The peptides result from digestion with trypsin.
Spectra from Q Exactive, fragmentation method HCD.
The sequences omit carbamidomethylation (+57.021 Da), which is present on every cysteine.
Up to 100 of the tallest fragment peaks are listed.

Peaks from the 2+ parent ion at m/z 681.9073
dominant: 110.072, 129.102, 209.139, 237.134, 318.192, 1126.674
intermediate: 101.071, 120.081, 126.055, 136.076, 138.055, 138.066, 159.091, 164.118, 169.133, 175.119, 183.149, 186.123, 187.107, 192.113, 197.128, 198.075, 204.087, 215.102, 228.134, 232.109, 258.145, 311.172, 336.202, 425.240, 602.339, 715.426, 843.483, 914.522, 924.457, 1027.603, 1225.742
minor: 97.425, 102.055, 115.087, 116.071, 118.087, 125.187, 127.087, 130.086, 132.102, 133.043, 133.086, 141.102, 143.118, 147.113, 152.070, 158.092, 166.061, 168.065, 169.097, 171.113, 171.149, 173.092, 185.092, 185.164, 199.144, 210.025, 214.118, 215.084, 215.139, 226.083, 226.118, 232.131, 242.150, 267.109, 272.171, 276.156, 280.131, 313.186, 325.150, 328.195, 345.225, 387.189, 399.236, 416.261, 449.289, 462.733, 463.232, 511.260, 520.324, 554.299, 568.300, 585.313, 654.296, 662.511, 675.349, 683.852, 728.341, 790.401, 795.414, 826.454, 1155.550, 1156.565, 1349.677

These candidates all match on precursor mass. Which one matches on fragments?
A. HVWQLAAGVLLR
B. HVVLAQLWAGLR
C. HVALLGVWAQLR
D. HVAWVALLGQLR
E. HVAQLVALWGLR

Option: B; peptide: HVVLAQLWAGLR.

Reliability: 0.99
Marked peaks: y1 +R = 175.119, y3 +GL = 345.225, y4 +A = 416.261, y5 +W = 602.339, y6 +L = 715.426, y7 +Q = 843.483, y8 +A = 914.522, y9 +L = 1027.603, y10 +V = 1126.674, y11 +V = 1225.742, b2 +HV = 237.134, b3 +V = 336.202, b4 +L = 449.289, b5 +A = 520.324, y1-NH3 = 158.092, y3-NH3 = 328.195, y4-NH3 = 399.236, y5-NH3 = 585.313, y7-NH3 = 826.454, b3-H2O = 318.192, a2 = 209.139, internal GL-CO = 143.118, internal GL = 171.113, internal VV-CO = 171.149, internal VV = 199.144, internal QL = 242.150, internal LAQ = 313.186, imm Q = 101.071, imm H = 110.072, imm W = 159.091